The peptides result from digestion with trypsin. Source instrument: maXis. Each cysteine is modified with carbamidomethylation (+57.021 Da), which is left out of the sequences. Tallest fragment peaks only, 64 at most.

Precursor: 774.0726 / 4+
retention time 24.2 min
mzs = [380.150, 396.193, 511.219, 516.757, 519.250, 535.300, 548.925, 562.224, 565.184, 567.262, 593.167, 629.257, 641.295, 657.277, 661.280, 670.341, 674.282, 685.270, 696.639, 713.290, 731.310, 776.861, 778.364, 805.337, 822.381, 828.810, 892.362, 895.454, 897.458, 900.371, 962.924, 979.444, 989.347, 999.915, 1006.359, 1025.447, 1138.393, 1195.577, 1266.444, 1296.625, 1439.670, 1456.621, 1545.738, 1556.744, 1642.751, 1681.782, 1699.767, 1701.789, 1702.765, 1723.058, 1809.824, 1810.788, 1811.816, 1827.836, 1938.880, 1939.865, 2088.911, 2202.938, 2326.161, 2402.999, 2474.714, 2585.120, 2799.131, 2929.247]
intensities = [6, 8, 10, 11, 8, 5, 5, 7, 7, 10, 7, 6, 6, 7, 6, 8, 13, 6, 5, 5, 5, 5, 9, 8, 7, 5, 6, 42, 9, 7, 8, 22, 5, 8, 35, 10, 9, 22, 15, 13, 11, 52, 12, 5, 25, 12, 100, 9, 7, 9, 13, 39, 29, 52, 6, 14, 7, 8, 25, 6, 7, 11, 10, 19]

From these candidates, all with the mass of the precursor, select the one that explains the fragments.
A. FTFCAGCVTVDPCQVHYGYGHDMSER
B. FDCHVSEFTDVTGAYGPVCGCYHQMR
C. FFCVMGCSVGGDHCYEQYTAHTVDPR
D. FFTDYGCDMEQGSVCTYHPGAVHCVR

Option D, FFTDYGCDMEQGSVCTYHPGAVHCVR.

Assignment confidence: 99%
Peak labels: 396.193 b3+; 511.219 b4+; 516.757 y9++; 519.250 y13+++; 567.262 y15+++; 670.341 y5+; 674.282 b5+; 696.639 y18+++; 713.290 b6-H2O+; 731.310 b6+; 778.364 y13++; 895.454 y8+; 1006.359 b8+; 1195.577 y10+; 1266.444 b10+; 1296.625 y11+; 1642.751 y14+; 1681.782 y15-H2O+; 1699.767 y15+; 1809.824 y16-H2O+; 1810.788 y16-NH3+; 1827.836 y16+; 1938.880 y17-H2O+; 1939.865 y17-NH3+; 2202.938 y19+; 2402.999 y21-NH3+; 2799.131 y24+